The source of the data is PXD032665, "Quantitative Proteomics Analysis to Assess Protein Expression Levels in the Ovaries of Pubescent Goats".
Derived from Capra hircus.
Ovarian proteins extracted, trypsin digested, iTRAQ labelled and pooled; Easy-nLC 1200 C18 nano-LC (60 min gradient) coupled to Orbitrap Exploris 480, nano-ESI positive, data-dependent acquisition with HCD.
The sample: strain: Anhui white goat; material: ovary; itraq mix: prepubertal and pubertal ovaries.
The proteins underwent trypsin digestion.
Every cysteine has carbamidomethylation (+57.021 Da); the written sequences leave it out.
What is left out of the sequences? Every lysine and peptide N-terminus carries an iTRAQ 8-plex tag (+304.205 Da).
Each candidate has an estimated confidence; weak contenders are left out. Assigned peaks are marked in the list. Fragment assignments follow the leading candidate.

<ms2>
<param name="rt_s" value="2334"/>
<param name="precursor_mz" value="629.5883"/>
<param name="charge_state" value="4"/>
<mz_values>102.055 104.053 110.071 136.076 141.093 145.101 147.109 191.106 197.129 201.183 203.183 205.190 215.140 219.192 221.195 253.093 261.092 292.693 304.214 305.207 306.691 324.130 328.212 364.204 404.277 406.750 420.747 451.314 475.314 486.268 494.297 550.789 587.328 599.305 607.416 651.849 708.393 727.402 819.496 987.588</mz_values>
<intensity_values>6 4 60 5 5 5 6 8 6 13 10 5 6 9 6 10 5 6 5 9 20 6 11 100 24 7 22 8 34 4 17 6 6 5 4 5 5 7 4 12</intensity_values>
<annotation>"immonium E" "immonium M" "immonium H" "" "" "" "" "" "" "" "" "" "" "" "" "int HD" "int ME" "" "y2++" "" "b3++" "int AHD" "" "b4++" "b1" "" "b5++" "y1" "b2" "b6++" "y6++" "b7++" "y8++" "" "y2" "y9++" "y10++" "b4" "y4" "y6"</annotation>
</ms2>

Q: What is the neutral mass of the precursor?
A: The neutral mass is 2514.324 Da, from (m/z − 1.00728) × 4.

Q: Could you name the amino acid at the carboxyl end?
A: Lysine (K)

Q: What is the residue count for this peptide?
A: Its length is 17 residues.

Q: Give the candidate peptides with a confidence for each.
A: VAHDLMEIEGEPAPDRK
How sure: 99%
Other candidates: nothing close

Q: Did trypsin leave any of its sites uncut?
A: The enzyme failed to cut after R16, giving a count of 1.

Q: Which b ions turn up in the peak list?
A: b1, b2, b3, b4, b5, b6 and b7.

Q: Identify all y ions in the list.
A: y1, y2, y4, y6, y8, y9 and y10.